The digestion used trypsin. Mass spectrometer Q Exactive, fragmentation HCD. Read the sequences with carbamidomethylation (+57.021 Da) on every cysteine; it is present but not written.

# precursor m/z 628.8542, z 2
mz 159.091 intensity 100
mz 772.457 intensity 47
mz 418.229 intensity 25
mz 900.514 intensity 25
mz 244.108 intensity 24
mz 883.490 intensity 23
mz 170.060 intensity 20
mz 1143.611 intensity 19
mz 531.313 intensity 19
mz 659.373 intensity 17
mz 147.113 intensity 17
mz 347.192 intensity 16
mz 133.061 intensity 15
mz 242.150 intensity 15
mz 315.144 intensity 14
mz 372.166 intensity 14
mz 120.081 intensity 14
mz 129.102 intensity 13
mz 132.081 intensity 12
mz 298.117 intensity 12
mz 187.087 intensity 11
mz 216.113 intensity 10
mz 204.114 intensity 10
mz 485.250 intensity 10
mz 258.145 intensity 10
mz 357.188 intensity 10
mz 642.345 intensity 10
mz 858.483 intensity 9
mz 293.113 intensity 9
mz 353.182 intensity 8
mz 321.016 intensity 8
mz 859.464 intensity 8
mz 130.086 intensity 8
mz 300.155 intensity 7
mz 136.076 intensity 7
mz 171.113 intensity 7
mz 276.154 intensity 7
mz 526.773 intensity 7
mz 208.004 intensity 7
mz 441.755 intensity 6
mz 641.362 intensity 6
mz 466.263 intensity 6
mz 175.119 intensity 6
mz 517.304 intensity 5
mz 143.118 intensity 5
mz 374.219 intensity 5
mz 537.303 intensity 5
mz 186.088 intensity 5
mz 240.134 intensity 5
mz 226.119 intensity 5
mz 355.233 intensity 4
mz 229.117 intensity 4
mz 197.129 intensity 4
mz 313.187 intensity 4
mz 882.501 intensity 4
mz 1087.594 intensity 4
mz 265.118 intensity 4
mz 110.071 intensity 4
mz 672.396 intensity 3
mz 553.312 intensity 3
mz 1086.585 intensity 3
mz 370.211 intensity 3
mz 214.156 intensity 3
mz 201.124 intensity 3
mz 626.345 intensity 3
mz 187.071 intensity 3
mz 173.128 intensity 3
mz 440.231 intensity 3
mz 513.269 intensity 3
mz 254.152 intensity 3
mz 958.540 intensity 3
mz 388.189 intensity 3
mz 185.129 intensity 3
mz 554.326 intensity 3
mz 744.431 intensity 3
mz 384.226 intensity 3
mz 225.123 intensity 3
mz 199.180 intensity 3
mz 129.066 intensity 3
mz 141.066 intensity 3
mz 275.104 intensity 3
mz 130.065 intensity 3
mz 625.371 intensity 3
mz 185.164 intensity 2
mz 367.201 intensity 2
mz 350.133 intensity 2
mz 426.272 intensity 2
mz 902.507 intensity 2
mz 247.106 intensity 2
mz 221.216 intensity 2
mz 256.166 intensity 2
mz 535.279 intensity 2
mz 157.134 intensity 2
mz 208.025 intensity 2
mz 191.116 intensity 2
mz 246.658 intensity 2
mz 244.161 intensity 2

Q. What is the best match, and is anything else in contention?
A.
#1 IGWQLQLAAEK [firm, 99%]

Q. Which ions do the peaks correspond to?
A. y1-H2O 129.10 | y1-NH3 130.09 | a2 143.12 | y1 147.11 | int(LA-CO) 157.13 | imm W 159.09 | b2 171.11 | int(LA) 185.13 | int(QL-CO) 214.16 | int(GW-CO) 216.11 | int(QL) 242.15 | int(GW) 244.11 | int(LAA) 256.17 | y2-H2O 258.15 | y2 276.15 | int(QLA) 313.19 | int(WQ) 315.14 | y3 347.19 | int(LQL) 355.23 | b3 357.19 | int(QLQ) 370.21 | int(GWQ) 372.17 | int(QLAA) 384.23 | y4 418.23 | int(LQLA) 426.27 | y8-H2O++ 441.76 | b4 485.25 | y5 531.31 | y6-H2O 641.36 | y6-NH3 642.35 | y6 659.37 | y7 772.46 | y8-H2O 882.50 | y8-NH3 883.49 | y8 900.51 | y9 1086.59 | y9 M+1 1087.59 | y10 1143.61

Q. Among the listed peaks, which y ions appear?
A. y1, y2, y3, y4, y5, y6, y7, y8, y9 and y10.

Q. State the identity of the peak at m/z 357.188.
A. mz=357.188; ion=b3; description=the first 3 residues (IGW), charge 1+

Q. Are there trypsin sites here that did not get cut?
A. Zero.

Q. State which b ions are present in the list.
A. b2, b3 and b4.